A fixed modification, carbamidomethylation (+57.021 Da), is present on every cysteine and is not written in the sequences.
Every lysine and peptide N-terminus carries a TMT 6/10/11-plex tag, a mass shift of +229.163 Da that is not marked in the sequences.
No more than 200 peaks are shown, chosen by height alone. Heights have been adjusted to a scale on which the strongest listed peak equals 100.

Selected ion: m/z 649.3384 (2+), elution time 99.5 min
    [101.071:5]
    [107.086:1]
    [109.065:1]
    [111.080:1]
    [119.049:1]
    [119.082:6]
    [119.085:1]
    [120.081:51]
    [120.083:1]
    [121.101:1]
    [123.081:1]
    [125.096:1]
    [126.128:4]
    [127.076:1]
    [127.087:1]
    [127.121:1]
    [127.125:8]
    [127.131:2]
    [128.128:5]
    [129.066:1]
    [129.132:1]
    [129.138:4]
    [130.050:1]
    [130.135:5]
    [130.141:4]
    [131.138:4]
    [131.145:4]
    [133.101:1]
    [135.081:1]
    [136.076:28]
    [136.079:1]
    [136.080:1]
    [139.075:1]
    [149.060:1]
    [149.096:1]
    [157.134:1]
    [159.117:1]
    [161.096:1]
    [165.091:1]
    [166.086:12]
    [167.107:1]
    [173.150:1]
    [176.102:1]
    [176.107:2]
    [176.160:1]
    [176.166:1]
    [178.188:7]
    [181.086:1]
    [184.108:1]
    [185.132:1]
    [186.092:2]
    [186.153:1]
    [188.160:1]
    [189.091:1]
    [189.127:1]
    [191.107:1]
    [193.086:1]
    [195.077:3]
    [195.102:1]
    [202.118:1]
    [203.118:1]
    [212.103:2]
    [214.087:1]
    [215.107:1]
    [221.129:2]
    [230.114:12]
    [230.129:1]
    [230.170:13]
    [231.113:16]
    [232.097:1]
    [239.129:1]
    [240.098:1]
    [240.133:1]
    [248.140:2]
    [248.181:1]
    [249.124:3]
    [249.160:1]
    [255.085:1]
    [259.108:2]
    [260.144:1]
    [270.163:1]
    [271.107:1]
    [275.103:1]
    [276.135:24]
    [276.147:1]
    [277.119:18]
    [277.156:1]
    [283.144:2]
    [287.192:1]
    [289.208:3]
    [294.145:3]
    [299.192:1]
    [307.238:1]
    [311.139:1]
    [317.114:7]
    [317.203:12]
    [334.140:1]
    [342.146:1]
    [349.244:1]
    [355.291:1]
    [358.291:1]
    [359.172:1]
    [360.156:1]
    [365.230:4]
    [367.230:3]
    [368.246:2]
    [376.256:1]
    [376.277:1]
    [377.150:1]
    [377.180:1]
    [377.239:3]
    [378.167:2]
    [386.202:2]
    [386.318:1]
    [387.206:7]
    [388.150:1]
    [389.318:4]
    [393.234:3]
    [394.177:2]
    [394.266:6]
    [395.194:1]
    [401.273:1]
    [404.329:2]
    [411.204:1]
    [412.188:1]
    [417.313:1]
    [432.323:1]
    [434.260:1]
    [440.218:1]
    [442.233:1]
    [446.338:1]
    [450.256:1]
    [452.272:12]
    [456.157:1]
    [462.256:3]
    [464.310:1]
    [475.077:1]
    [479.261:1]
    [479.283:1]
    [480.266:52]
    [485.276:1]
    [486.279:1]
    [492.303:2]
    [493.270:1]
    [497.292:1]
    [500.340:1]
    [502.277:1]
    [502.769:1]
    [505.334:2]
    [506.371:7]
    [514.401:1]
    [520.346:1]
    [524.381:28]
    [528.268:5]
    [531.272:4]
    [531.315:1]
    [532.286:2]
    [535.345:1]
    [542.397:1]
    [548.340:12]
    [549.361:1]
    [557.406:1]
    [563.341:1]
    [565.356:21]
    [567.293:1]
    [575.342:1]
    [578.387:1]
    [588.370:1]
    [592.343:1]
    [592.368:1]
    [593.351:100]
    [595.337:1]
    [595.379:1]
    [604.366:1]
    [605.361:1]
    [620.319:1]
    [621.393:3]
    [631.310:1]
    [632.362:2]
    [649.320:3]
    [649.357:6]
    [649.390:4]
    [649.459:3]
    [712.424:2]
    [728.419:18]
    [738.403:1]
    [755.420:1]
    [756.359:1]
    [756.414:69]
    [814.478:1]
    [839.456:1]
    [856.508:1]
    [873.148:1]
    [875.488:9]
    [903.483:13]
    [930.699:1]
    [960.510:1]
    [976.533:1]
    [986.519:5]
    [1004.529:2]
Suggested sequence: SYLYFTQF
ID confidence: very strong, 99%
Monoisotopic mass: 1296.6593 Da
Cleavages seen: 7 of 7
Protein: Myeloid-derived growth factor (MYDGF, Q969H8)
Taxon: Homo sapiens
Precursor neutral mass: 1296.662 Da
Residues whose order the peaks leave open: none
Explained peaks: 593.35 -> b3+; 756.41 -> b4+; 480.27 -> b2+; 120.08 -> immonium F; 136.08 -> immonium Y; 276.14 -> y2-H2O+; 565.36 -> a3+; 728.42 -> a4+; 277.12 -> y2-NH3+; 231.11 -> int FT-H2O; 903.48 -> b5+; 230.17 -> cleaved tag; 452.27 -> a2+; 317.20 -> b1+; 230.11 -> int TQ; 166.09 -> y1+; 875.49 -> a5+; 127.13 -> reporter; 128.13 -> reporter; 101.07 -> immonium Q; 986.52 -> b6-H2O+; 130.14 -> reporter; 130.14 -> reporter; 131.14 -> reporter; 131.15 -> reporter; 129.14 -> reporter; 126.13 -> reporter; 249.12 -> int FT; 462.26 -> b2-H2O+; 289.21 -> a1+; 294.15 -> y2+; 212.10 -> int TQ-H2O; 127.13 -> reporter; 221.13 -> int FT-CO; 1004.53 -> b6+; 283.14 -> int YF-CO; 394.18 -> int YFT-H2O; 378.17 -> y3-NH3+; 976.53 -> a6+; 249.16 -> int YL-CO; 412.19 -> int YFT; 575.34 -> b3-H2O+; 277.16 -> int YL; 129.13 -> reporter; 311.14 -> int YF; 202.12 -> int TQ-CO; 738.40 -> b4-H2O+; 377.18 -> y3-H2O+; 395.19 -> y3+; 440.22 -> int YLY; 127.12 -> reporter

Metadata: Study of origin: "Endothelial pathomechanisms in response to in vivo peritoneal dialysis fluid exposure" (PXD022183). Biological source: Homo sapiens. The study examines how exposure to conventional glucose-based peritoneal dialysis fluid changes the proteome of peritoneal vascular endothelium. Omental arterioles were micro-dissected from biopsies of children on peritoneal dialysis and of age-matched controls with normal renal function, then compared by TMT multiplexed proteomics; a parallel in vitro endothelial cell model tested dialysis fluid with and without alanyl-glutamine. The proteins had been digested by trypsin. The mass spectrometer used was Q Exactive, with HCD as the fragmentation method.